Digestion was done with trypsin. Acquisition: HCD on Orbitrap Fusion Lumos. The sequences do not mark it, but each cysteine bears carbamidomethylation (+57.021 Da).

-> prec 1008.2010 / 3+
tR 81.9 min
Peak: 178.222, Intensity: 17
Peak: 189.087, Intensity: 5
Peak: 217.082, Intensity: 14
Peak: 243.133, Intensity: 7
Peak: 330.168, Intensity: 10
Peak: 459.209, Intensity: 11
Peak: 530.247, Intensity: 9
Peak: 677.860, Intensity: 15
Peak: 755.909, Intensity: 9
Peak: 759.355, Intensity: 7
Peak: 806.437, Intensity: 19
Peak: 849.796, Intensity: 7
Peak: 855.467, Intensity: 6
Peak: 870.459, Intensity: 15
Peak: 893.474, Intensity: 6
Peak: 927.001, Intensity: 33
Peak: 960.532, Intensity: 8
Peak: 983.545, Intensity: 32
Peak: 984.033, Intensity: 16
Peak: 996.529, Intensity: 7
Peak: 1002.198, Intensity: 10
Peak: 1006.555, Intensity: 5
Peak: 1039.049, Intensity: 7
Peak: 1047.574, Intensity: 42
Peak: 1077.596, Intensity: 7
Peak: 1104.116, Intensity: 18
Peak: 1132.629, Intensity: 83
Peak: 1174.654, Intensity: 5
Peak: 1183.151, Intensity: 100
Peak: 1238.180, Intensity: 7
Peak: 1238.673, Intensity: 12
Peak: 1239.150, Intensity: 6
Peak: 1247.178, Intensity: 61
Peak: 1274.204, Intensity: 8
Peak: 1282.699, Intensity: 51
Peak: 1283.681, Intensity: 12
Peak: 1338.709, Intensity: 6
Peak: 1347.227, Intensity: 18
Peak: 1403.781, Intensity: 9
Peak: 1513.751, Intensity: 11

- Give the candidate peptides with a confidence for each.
  SELEAQTGLQILQTGVGQREEAAEVLPR (confidence 0.99)

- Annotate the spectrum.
    189.087 a2
  217.082 b2
  243.133 EL internal
  330.168 b3
  459.209 b4
  530.247 b5
  677.860 y12(2+)
  755.909 y14(2+)
  759.355 b7
  806.437 y15(2+)
  870.459 y16(2+)
  927.001 y17(2+)
  983.545 y18(2+)
  996.529 b19-H2O(2+)
  1002.198 prec-H2O(3+)
  1039.049 y19-NH3(2+)
  1047.574 y19(2+)
  1104.116 y20(2+)
  1132.629 y21(2+)
  1183.151 y22(2+)
  1238.180 y23-H2O(2+)
  1238.673 y23-NH3(2+)
  1247.178 y23(2+)
  1282.699 y24(2+)
  1283.681 b12
  1338.709 y25-NH3(2+)
  1347.227 y25(2+)

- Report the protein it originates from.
  Receptor-type tyrosine-protein phosphatase-like N (Ptprn, Q60673), residues 539 to 566.

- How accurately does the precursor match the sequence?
  Error in ppm: +2.7 (calculated m/z 1008.1983).

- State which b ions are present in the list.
  b2, b3, b4, b5, b7 and b12.

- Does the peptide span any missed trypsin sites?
  Missed sites: 1, after R19.